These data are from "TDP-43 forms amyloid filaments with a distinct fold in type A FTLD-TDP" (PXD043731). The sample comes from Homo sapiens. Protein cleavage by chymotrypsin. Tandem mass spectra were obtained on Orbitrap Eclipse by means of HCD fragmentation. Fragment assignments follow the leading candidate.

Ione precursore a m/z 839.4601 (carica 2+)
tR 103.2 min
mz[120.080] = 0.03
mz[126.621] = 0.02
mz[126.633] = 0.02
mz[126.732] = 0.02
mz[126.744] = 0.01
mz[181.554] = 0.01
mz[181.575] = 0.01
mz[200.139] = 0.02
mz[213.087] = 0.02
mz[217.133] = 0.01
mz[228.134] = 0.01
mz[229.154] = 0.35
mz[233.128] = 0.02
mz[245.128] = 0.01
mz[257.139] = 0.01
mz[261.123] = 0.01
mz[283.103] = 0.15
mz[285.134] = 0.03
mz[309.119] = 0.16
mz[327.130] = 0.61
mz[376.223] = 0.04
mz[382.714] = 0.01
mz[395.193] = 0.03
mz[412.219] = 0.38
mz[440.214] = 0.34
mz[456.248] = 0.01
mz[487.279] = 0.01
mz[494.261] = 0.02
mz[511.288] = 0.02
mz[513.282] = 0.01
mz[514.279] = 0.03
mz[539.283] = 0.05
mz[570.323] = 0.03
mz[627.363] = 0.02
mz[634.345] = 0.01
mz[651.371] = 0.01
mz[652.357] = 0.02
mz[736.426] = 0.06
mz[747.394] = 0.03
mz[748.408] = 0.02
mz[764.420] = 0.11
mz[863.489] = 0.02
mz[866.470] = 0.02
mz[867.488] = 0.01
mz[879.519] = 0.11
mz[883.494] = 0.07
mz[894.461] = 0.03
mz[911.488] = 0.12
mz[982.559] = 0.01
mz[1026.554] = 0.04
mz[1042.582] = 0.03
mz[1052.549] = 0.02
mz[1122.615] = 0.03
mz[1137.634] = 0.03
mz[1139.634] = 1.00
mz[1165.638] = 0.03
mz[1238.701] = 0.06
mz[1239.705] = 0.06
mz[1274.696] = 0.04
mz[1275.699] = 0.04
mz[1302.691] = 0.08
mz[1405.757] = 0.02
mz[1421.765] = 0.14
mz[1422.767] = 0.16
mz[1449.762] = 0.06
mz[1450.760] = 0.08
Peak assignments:
mz,ion
120.080,F immonium
200.139,int. NL-CO
213.087,b2
217.133,int. FP-CO
228.134,int. NL
229.154,y2
233.128,int. PY-CO
245.128,int. FP
257.139,int. HF-CO
261.123,int. PY
285.134,int. HF
309.119,b3-H2O
327.130,b3
376.223,y3
412.219,a4
440.214,b4
511.288,a5
513.282,y4
514.279,int. PYPR
539.283,b5
570.323,y9++
627.363,int. PYPRI
651.371,int. PRIHF
764.420,int. PYPRIH
879.519,y7
1042.582,y8
1052.549,b9
1122.615,y9-NH3
1137.634,a10
1139.634,y9
1165.638,b10
1238.701,y10
1239.705,y10 iso1
1274.696,a11
1275.699,a11 iso1
1302.691,b11
1421.765,a12
1422.767,a12 iso1
1449.762,b12
1450.760,b12 iso1
Putative peptide: [Gln->pyro-Glu]-QTNLVPYPRIHFPL 99%
Chemical formula: C81H120N20O19
Calculated mass: 1676.9039 Da
Explained intensity: 84%
Backbone bonds with an ion: 10 of 13
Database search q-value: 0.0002